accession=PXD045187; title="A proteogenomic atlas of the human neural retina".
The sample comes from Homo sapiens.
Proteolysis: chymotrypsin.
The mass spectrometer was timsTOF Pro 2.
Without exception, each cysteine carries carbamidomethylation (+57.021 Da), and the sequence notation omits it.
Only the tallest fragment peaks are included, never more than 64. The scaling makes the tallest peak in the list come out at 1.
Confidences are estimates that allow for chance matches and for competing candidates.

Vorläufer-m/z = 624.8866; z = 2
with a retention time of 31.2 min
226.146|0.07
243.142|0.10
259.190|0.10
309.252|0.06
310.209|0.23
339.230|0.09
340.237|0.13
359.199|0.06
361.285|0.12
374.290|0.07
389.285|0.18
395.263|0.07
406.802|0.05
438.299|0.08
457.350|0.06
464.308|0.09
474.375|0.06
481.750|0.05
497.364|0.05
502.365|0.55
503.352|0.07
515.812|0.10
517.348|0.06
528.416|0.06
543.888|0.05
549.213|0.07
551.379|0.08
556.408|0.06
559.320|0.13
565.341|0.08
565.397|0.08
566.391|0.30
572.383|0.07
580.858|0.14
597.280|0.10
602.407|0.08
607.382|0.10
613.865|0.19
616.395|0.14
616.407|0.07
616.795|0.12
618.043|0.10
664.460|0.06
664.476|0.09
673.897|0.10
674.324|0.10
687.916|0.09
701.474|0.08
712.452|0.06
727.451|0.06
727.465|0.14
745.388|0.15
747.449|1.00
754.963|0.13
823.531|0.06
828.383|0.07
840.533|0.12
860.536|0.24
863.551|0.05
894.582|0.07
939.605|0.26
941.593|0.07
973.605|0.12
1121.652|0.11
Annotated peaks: 747.449 [y(6)], 860.536 [y(7) +I], 973.605 [y(8) +I], 727.451 [b(6)], 840.533 [b(7) +I], 939.605 [b(8) +V]
Rank 1: KFIIPQIVKY, probability 99%
Explained intensity: 23% | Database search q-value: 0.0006 | Taxon: Homo sapiens | Neutral mass: 1247.759 Da